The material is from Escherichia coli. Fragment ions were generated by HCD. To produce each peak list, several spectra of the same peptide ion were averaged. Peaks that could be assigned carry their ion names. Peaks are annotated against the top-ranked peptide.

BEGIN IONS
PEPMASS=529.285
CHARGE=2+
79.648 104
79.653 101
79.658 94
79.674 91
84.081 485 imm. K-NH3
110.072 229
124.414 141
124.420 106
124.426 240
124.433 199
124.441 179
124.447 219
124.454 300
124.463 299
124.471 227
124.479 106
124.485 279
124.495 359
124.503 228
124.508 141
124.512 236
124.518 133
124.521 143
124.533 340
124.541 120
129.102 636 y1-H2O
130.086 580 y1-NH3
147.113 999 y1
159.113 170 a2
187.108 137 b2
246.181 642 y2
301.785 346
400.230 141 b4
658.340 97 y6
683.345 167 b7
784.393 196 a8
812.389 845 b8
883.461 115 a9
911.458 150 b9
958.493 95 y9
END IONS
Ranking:
1. VSGRPGEEVK, 99%
Modifications: none
Chemical formula: C44H76N14O16
Monoisotopic mass: 1056.5564 Da
Share of listed intensity explained: 52%
Bond coverage: 6 of 9
From protein: AMP nucleosidase (amn, P0AE12)
Species: Escherichia coli
Residues whose order the peaks leave open: G3-R4, P5-E7